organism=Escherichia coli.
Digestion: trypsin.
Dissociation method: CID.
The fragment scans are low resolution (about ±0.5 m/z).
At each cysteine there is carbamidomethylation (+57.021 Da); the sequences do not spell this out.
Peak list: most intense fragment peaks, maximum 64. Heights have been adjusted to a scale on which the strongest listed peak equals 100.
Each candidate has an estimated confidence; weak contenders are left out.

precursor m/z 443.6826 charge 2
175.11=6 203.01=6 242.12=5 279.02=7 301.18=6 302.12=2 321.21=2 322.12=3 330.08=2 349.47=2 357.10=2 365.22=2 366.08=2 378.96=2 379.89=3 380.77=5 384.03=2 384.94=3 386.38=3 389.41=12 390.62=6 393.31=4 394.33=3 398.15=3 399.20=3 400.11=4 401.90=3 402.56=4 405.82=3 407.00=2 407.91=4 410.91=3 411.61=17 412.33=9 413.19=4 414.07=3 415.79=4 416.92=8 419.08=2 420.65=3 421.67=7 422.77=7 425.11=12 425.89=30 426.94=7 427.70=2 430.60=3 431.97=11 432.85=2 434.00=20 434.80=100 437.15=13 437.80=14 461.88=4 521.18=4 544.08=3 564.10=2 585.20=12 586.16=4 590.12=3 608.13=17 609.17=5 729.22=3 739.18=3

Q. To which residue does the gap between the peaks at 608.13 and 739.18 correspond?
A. The step is 131.05; methionine (M) has residue mass 131.04 and matches it.

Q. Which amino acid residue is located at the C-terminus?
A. R (arginine).

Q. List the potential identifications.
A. M[Oxidation]MSQAM[Oxidation]R
ID confidence: fairly high
Alternatives: MM[Oxidation]SQAM[Oxidation]R, very low
The site of the modification is ambiguous.

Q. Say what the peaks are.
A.
175.11 → y1
279.02 → b2
322.12 → y2
366.08 → b3
434.80 → precursor-18^2+
521.18 → y4
608.13 → y5
609.17 → y5 M+1
739.18 → y6

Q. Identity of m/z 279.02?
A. m/z 279.02 is identified as b2, representing the first 2 residues (MM), charge 1+.

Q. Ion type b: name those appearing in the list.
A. b2 and b3.

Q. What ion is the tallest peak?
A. The ion precursor-18^2+ gives the peak at m/z 434.80; it corresponds to the whole peptide after loss of water.